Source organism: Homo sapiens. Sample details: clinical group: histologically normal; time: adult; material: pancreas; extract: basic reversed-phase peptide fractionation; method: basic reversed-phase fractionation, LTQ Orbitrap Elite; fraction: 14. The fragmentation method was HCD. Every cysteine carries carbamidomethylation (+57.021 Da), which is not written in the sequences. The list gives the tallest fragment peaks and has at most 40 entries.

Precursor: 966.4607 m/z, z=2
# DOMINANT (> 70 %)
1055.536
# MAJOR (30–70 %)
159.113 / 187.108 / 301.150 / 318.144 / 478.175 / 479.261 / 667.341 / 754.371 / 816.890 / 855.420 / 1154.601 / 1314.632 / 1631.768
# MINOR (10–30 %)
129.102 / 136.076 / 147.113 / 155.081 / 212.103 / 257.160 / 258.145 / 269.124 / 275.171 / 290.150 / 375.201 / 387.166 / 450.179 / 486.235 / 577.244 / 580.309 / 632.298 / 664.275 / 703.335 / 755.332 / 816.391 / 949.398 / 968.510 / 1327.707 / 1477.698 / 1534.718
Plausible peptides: {"SVNPGYCVSLTSSTGFQK": "99%"}
Modifications: only the fixed ones
Molecular formula: C83H130N22O29S
Theoretical neutral mass: 1930.9095 Da
Backbone bonds with an ion: 15 of 17
Protein match: Lithostathine-1-alpha (REG1A, P05451)
Residues: 131-148
Species: Homo sapiens
Measured neutral mass: 1930.907 Da
Residues whose order the peaks leave open: S1-V2, G15-F16
Peak annotations:
- 147.113: y1 +K
- 275.171: y2 +Q
- 479.261: y4 +GF
- 580.309: y5 +T
- 667.341: y6 +S
- 754.371: y7 +S
- 855.420: y8 +T
- 968.510: y9 +L
- 1055.536: y10 +S
- 1154.601: y11 +V
- 1314.632: y12 +C
- 1477.698: y13 +Y
- 1534.718: y14 +G
- 1631.768: y15 +P
- 816.391: y15++
- 187.108: b2 +SV
- 301.150: b3 +N
- 129.102: y1-H2O
- 257.160: y2-H2O
- 258.145: y2-NH3
- 159.113: a2
- 155.081: int(PG)
- 212.103: int(NP)
- 269.124: int(NPG)
- 318.144: int(PGY)
- 478.175: int(PGYC)
- 577.244: int(PGYCV)
- 664.275: int(PGYCVS)
- 136.076: immonium Y
- 816.890: y15++ isotope